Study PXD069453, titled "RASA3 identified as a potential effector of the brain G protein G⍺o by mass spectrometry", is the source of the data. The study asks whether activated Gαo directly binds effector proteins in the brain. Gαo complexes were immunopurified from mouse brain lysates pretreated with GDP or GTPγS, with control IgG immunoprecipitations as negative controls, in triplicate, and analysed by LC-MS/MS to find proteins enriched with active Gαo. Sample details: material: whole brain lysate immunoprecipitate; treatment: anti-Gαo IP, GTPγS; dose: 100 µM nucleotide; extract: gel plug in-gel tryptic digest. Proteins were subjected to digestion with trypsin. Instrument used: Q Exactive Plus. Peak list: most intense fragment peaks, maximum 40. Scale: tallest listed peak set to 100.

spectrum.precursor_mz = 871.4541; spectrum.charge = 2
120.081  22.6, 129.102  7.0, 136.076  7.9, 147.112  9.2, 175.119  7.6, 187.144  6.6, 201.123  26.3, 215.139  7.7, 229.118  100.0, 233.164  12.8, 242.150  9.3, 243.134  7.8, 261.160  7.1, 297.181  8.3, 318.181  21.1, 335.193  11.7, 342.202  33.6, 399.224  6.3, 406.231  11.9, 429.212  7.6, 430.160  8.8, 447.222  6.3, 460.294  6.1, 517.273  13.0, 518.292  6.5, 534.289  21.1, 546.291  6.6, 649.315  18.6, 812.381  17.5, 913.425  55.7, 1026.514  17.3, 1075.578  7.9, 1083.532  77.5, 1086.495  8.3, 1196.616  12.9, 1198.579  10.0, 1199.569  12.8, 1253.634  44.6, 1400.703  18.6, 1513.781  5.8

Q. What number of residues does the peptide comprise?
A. Peptide length = 16 residues.

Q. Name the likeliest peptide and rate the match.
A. VELFGLGITYDQASTK, probability 0.99

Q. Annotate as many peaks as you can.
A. y1 +K 147.11; y3 +ST 335.19; y4 +A 406.23; y5 +Q 534.29; y6 +D 649.32; y7 +Y 812.38; y8 +T 913.43; y9 +I 1026.51; y10 +G 1083.53; y11 +L 1196.62; y12 +G 1253.63; y13 +F 1400.70; y14 +L 1513.78; b2 +VE 229.12; b3 +L 342.20; b5 +FG 546.29; y1-H2O 129.10; b10-H2O 1075.58; a2 201.12; int. IT-CO 187.14; int. IT 215.14; int. LF-CO 233.16; int. EL 243.13; int. LF 261.16; int. LFG 318.18; int. ELFG 447.22; imm F 120.08; imm Y 136.08

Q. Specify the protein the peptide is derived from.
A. Microtubule-associated protein 2 (Map2, P20357), residues 989 to 1004.

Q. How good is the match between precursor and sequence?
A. The m/z should be 871.4540 in theory, so the error is +0.1 ppm.